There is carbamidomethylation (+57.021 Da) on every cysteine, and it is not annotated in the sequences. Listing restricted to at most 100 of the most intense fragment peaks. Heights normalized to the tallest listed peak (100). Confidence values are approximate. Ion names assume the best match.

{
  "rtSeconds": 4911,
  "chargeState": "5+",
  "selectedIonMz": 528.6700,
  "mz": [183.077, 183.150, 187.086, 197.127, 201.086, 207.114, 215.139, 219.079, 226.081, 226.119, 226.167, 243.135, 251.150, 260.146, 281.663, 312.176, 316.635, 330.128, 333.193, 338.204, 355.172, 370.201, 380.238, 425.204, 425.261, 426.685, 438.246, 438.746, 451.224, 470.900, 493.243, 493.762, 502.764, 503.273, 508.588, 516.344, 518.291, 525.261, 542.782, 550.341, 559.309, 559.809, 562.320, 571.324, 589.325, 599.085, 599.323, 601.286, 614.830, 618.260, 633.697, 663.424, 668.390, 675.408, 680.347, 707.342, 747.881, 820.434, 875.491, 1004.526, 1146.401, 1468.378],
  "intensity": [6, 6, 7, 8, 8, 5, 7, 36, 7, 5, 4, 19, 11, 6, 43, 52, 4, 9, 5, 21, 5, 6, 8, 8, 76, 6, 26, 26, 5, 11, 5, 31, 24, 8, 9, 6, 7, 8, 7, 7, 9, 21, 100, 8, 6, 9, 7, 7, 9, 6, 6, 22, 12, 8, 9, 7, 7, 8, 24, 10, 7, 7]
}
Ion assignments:
312.176	y2 +HR
425.261	y3 +L
562.320	y4 +H
281.663	y4++
675.408	y5 +I
338.204	y5++
875.491	y7 +AE
438.246	y7++
1004.526	y8 +E
502.764	y8++
559.309	y9++ +L
680.347	y11++ +NQ
426.685	b8++
493.762	y8-H2O++
614.830	y10-NH3++
219.079	a2
183.077	internal EA-H2O
201.086	internal EA
215.139	internal LE-CO
226.119	internal GPA
243.135	internal LE
251.150	internal IH
330.128	internal EAE
438.746	y7++ M+1
559.809	y9++ M+1
Rank 1: DMKGPAHDKLWNQLEAEIHLHR picked at isotope +1
ID confidence: 40%
Lower-ranked matches: DMKGPAHDKLWN[Deamidated]QLEAEIHLHR [30%]; DMKGPAHDKLWNQ[Deamidated]LEAEIHLHR [20%]
Protein match: Golgi-associated PDZ and coiled-coil motif-containing protein (GOPC, Q9HD26); Residues: 227-248

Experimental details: This one is from Homo sapiens. The study measures proteins newly made in response to brain-derived neurotrophic factor by combining azidohomoalanine labelling and click-chemistry enrichment (BONCAT) with SILAC (BONLAC). These runs are HEK cell experiments, analysed as BONCAT-enriched and whole-lysate samples in forward and reverse (label swap) SILAC setups, each fractionated by HILIC. Cleavage enzyme: trypsin. Precursors were fragmented using HCD.